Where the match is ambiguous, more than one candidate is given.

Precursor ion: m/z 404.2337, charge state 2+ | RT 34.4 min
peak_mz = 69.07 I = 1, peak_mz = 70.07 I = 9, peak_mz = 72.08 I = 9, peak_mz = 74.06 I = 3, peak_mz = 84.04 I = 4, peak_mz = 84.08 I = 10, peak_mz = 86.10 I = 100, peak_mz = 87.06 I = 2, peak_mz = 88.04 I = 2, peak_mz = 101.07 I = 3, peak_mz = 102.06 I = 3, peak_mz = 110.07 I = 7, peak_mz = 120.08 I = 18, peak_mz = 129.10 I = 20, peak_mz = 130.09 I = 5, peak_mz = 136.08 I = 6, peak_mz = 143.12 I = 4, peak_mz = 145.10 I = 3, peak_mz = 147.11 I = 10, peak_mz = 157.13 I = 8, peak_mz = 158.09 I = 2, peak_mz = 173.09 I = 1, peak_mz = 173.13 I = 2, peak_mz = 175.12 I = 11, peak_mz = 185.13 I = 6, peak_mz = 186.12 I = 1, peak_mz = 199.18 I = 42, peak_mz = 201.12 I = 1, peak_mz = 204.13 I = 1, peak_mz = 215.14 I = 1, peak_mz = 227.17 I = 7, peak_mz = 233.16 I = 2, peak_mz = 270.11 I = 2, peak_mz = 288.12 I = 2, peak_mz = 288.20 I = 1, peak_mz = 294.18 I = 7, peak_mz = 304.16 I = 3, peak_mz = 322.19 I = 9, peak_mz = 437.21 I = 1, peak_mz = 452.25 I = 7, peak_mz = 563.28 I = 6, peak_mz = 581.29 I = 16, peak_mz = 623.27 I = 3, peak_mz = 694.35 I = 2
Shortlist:
#1 LIEGTFK - 0.98
Modifications: none; Calculated mass: 806.4538 Da; Error: -1.2 ppm; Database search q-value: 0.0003; From protein: Uncharacterized protein (100120884, A0A7M7G601); Position in protein: 316-322; Species: Nasonia vitripennis; Precursor neutral mass: 806.453 Da; Residues the ladder does not order: G4-T5
Fragment matches:
peak_mz = 69.07 I = 1 id = ?, peak_mz = 70.07 I = 9 id = ?, peak_mz = 72.08 I = 9 id = ?, peak_mz = 74.06 I = 3 id = imm(T), peak_mz = 84.04 I = 4 id = imm(E-H2O), peak_mz = 84.08 I = 10 id = imm(K-NH3), peak_mz = 86.10 I = 100 id = imm(L/I), peak_mz = 87.06 I = 2 id = ?, peak_mz = 88.04 I = 2 id = ?, peak_mz = 101.07 I = 3 id = ?, peak_mz = 102.06 I = 3 id = imm(E), peak_mz = 110.07 I = 7 id = ?, peak_mz = 120.08 I = 18 id = imm(F), peak_mz = 129.10 I = 20 id = y1-H2O, peak_mz = 130.09 I = 5 id = y1-NH3, peak_mz = 136.08 I = 6 id = ?, peak_mz = 143.12 I = 4 id = ?, peak_mz = 145.10 I = 3 id = ?, peak_mz = 147.11 I = 10 id = y1, peak_mz = 157.13 I = 8 id = ?, peak_mz = 158.09 I = 2 id = ?, peak_mz = 173.09 I = 1 id = ?, peak_mz = 173.13 I = 2 id = ?, peak_mz = 175.12 I = 11 id = ?, peak_mz = 185.13 I = 6 id = ?, peak_mz = 186.12 I = 1 id = ?, peak_mz = 199.18 I = 42 id = a2, peak_mz = 201.12 I = 1 id = ?, peak_mz = 204.13 I = 1 id = ?, peak_mz = 215.14 I = 1 id = ?, peak_mz = 227.17 I = 7 id = b2, peak_mz = 233.16 I = 2 id = ?, peak_mz = 270.11 I = 2 id = EGT-H2O internal, peak_mz = 288.12 I = 2 id = EGT internal, peak_mz = 288.20 I = 1 id = ?, peak_mz = 294.18 I = 7 id = y2, peak_mz = 304.16 I = 3 id = ?, peak_mz = 322.19 I = 9 id = ?, peak_mz = 437.21 I = 1 id = ?, peak_mz = 452.25 I = 7 id = y4, peak_mz = 563.28 I = 6 id = y5-H2O, peak_mz = 581.29 I = 16 id = y5, peak_mz = 623.27 I = 3 id = ?, peak_mz = 694.35 I = 2 id = ?

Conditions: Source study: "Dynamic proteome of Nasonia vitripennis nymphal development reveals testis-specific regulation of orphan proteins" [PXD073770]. Organism: Nasonia vitripennis. The proteins were cleaved with trypsin. Which instrument? Q Exactive HF.